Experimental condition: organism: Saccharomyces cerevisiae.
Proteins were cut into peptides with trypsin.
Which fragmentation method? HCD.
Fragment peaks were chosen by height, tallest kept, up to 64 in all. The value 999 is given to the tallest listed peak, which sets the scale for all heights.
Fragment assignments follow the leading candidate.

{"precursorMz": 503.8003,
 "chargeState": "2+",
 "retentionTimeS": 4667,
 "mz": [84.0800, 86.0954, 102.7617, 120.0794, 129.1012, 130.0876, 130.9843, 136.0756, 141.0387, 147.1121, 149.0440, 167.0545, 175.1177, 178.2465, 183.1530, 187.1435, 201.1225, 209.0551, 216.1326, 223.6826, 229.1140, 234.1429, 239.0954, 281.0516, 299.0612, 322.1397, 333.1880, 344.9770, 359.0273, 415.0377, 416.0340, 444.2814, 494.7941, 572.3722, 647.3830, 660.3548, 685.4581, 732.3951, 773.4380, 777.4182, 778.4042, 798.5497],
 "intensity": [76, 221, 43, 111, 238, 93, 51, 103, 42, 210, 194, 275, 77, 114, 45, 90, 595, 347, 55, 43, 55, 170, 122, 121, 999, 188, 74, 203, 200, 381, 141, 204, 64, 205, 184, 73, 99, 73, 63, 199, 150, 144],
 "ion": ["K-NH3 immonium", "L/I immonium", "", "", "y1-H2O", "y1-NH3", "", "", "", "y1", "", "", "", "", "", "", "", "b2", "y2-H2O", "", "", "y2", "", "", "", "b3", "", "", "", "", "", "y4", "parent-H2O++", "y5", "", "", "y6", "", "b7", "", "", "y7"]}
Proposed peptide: EGIIKPISK with a sodium ion in place of a proton (+21.982 Da); the site is not settled
How sure: 90%
Observed mass: 1005.586 Da